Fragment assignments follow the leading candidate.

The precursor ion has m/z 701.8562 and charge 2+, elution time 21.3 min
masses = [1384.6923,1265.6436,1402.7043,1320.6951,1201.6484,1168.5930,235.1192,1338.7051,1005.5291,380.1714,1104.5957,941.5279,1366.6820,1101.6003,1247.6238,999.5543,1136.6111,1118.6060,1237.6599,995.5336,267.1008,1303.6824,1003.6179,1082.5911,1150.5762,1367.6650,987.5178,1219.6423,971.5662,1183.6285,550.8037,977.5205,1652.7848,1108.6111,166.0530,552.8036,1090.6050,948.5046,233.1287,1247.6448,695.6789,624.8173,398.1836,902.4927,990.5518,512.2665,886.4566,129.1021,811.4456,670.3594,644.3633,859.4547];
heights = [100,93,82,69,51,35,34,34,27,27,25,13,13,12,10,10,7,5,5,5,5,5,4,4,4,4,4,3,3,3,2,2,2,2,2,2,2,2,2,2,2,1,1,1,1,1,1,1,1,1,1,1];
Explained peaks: 166.0530 is y1, 235.1192 is b2, 267.1008 is y2, 380.1714 is b3-H2O, 398.1836 is b3, 512.2665 is b8++, 624.8173 is y10-NH3++, 811.4456 is y6, 941.5279 is y8-CH4SO, 948.5046 is y7, 987.5178 is y8-H2O, 1005.5291 is y8, 1104.5957 is y9-CH4SO, 1108.6111 is a9, 1118.6060 is b9-H2O, 1136.6111 is b9, 1150.5762 is y9-H2O, 1168.5930 is y9, 1201.6484 is y10-CH4SO, 1219.6423 is b10-H2O, 1237.6599 is b10, 1247.6448 is y10-H2O, 1265.6436 is y10, 1402.7043 is prec
ID: HPYGHRKFITM(ox) - almost certain, 99%
Mass error: +0.2 ppm
Explained intensity: 60%
Backbone bonds with an ion: 8 of 10
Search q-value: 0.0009
Measured neutral mass: 1401.698 Da
Stretches of unproven order: R6-F8

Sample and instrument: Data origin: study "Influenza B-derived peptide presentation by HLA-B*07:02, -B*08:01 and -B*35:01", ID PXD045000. Taxonomy: Homo sapiens. Conditions of this sample: strain: C1R.B*07:02; material: B-lymphoblastoid cells; genotype: transfected with HLA-B*07:02; treatment: uninfected; extract: HLA class I peptides immunopurified with W6/32 antibody; fraction: pool 6. The analysis was done without digesting the sample with a protease. Data acquired on Q Exactive.